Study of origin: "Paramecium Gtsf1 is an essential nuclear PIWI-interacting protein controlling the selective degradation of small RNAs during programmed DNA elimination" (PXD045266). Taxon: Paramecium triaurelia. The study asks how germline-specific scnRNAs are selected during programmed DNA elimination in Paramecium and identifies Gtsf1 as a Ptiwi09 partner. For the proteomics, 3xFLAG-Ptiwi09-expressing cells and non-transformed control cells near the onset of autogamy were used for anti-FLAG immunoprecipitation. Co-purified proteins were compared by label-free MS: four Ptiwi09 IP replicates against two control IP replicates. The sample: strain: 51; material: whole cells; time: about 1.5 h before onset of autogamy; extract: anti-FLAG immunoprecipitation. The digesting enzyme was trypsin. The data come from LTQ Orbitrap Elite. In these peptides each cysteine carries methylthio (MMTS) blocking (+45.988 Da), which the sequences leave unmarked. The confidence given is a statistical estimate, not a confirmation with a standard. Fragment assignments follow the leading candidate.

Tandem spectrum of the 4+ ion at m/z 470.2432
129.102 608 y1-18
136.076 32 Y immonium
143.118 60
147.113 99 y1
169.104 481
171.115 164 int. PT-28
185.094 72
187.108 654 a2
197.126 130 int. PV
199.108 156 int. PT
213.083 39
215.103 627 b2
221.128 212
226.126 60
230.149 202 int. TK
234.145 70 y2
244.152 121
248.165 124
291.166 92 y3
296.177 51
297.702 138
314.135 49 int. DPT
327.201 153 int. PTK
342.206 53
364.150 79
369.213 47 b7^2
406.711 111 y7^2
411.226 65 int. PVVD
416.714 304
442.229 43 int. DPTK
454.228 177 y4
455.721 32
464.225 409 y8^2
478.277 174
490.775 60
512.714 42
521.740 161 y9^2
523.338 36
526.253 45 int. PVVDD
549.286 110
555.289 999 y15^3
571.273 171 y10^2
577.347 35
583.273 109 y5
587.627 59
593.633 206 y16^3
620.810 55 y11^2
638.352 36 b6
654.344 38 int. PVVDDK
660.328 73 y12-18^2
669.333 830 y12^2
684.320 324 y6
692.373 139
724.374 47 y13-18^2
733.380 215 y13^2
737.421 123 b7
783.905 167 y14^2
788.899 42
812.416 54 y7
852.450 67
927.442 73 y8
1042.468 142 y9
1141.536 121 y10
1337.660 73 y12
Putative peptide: VDPTKPVVDDKTEYGSK
Confidence: 0.99
Chemical formula: C82H132N20O30 | Calculated monoisotopic mass: 1876.9418 Da | Bond coverage: 16 of 16 | Measured neutral mass: 1876.944 Da